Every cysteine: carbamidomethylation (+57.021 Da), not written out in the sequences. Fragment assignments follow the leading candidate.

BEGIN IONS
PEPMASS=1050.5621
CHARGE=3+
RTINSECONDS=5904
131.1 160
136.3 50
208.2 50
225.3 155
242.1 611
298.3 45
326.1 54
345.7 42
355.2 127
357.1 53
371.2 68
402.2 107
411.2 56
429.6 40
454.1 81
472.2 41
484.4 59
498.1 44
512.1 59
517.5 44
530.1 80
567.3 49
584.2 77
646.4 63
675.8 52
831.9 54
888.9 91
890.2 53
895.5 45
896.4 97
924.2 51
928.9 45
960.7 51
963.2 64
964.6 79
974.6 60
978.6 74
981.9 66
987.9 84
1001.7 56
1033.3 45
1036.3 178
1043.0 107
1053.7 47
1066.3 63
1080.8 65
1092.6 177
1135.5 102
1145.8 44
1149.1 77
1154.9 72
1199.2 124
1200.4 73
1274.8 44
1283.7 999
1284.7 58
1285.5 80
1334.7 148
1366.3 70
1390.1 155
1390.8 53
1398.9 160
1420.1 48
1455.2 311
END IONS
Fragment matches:
y4: 402.2
y6: 646.4
y9: 963.2
y22²⁺: 1199.2
y27²⁺: 1455.2
b2: 242.1
b3: 355.2
b4: 484.4
b2-NH3: 225.3
b5-H2O: 567.3
b21-H2O²⁺: 1135.5
Putative peptide: LQIETPATLIDVNRLPLAEVTDTEDGGLR [fairly confident]
PTMs: none
Elemental formula: C136H229N37O48
Error: +0.9 ppm
Explained intensity: 27%
Precursor neutral mass: 3148.664 Da

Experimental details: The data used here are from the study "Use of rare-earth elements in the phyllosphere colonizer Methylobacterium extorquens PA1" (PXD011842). This one is from Methylorubrum extorquens PA1. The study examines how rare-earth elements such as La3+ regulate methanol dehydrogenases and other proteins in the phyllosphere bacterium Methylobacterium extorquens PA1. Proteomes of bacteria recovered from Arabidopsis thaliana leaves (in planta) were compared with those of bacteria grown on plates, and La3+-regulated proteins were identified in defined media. Conditions of this sample: strain: PA1; material: bacterial cells. The enzyme used for digestion was trypsin. Instrument: Orbitrap Fusion, HCD. Expect fragment mass errors of up to 0.5 m/z.